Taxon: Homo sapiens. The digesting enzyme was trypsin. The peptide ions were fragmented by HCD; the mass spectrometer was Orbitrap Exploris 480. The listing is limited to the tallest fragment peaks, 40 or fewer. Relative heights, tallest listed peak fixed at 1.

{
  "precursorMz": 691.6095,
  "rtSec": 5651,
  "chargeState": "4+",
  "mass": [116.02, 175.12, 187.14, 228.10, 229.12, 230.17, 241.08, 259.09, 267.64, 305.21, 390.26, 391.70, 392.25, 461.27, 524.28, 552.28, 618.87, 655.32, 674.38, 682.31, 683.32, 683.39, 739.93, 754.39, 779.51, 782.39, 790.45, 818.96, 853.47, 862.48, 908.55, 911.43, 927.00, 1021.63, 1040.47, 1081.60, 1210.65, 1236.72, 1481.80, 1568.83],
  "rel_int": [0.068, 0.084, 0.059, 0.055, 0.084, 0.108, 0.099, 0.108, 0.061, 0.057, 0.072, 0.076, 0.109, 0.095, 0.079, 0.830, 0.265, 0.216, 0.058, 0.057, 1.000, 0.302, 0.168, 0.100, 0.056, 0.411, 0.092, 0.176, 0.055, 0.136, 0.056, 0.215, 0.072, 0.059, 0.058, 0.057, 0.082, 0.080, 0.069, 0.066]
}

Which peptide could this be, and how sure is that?
(tmtpro)-SC(cam)MVEESGTLESQLEATK(tmtpro)R (99%)

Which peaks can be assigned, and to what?
b3 (683.32) | b2 (552.28) | b4 (782.39) | y9²⁺ (683.39) | y8²⁺ (618.87) | a3 (655.32) | b5 (911.43) | y12²⁺ (818.96) | y10²⁺ (739.93) | y13²⁺ (862.48) | b1 (392.25) | internal EE (259.09) | a4 (754.39) | internal EE-H2O (241.08) | y11²⁺ (790.45) | internal VE (229.12) | y1 (175.12) | y8 (1236.72) | a2 (524.28) | y14²⁺ (927.00) | y4²⁺ (390.26) | y6 (1021.63) | y9-H2O²⁺ (674.38) | b6 (1040.47) | cleaved tag (305.21) | y4 (779.51) | y5 (908.55) | y13-H2O²⁺ (853.47)

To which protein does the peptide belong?
Spectrin alpha chain, non-erythrocytic 1 (SPTAN1, Q13813), residues 2232 to 2250.